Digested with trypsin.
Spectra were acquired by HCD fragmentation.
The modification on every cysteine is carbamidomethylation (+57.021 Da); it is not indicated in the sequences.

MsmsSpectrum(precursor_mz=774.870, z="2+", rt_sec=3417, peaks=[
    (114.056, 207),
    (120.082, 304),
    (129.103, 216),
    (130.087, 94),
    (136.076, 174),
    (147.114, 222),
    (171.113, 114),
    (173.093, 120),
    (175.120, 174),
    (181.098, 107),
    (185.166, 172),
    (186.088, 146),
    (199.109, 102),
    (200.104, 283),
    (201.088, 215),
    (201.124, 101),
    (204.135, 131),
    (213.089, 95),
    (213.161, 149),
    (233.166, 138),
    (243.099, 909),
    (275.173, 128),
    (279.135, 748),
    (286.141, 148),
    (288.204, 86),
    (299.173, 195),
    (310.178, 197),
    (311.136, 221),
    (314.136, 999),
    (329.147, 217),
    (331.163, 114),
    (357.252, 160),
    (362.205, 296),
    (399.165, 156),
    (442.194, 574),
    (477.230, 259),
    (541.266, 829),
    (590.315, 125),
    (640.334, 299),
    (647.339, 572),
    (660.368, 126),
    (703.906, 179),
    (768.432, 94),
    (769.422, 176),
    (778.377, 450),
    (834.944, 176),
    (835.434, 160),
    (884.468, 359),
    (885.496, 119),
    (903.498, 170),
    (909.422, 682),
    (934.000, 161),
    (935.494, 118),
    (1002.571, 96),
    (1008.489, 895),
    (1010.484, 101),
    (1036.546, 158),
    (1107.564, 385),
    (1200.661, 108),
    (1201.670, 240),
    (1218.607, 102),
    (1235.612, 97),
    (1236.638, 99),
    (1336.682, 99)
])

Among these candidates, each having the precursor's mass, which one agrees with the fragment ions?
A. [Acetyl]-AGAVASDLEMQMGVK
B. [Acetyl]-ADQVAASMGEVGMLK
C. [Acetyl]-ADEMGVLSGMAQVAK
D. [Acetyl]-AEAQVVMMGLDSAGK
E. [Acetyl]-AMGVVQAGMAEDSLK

D fits best.

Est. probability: 0.90
Ions assigned: 114.056 is b1 | 129.103 is y1-H2O | 130.087 is y1-NH3 | 147.114 is y1 | 171.113 is int(GL) | 173.093 is int(EA-CO) | 200.104 is int(AQ) | 201.088 is int(EA) | 204.135 is y2 | 243.099 is b2 | 275.173 is y3 | 286.141 is a3 | 299.173 is int(AQV) | 311.136 is int(EAQ-H2O) | 314.136 is b3 | 329.147 is int(EAQ) | 362.205 is y4 | 442.194 is b4 | 477.230 is y5 | 541.266 is b5 | 590.315 is y6 | 640.334 is b6 | 647.339 is y7 | 778.377 is y8 | 909.422 is y9 | 1008.489 is y10 | 1107.564 is y11 | 1235.612 is y12